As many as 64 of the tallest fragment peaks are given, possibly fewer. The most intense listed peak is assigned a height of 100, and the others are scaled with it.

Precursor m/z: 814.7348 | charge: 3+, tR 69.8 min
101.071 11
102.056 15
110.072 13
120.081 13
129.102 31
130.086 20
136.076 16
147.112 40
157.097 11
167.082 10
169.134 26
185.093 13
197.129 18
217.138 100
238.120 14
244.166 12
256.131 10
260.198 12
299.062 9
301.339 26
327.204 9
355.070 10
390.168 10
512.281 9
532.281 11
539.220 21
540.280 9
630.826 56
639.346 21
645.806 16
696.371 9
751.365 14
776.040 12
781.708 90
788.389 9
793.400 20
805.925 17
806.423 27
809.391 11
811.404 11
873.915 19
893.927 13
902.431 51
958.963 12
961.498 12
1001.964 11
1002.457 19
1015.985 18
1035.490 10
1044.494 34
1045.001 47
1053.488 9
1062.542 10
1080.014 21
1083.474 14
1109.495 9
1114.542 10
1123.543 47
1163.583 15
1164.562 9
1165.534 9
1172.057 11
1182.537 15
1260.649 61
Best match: VPSAGGGIGDGGQEPTTGNWRGMLK (prob. 0.99)
Chemical formula: C103H164N32O35S
Explained intensity: 63%
Protein match: Dynamin-1-like protein (Dnm1l, Q8K1M6)
Residues: 570-594
Protein's organism: Mus musculus
Precursor neutral mass: 2441.183 Da
Order taken from the database: G11-Q13, G18-M23
Interpreted peaks: 101.071 is immonium Q, 102.056 is immonium E, 129.102 is y1-H2O+, 130.086 is y1-NH3+, 147.112 is y1+, 157.097 is internal PS-CO, 167.082 is internal PS-H2O, 169.134 is a2+, 185.093 is internal PS, 197.129 is b2+, 260.198 is y2+, 630.826 is y11++, 639.346 is b8+, 696.371 is b9+, 781.708 is y24+++, 811.404 is b10+, 873.915 is y16++, 893.927 is y17-NH3++, 902.431 is y17++, 958.963 is y18++, 961.498 is y8+, 1015.985 is y20++, 1035.490 is b13-H2O+, 1044.494 is y21++, 1045.001 is y21++ iso1, 1053.488 is b13+, 1062.542 is y9+, 1080.014 is y22++, 1083.474 is b23-NH3++, 1114.542 is y23-H2O++, 1123.543 is y23++, 1163.583 is y10+, 1172.057 is y24++, 1182.537 is b14+, 1260.649 is y11+

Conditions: Material from Mus musculus was analysed. Experimental condition: strain: C57BL/10J; extract: SDS lysate, MED FASP LysC and trypsin digest. Protein cleavage by trypsin. How were the spectra acquired? On Q Exactive HF, using HCD.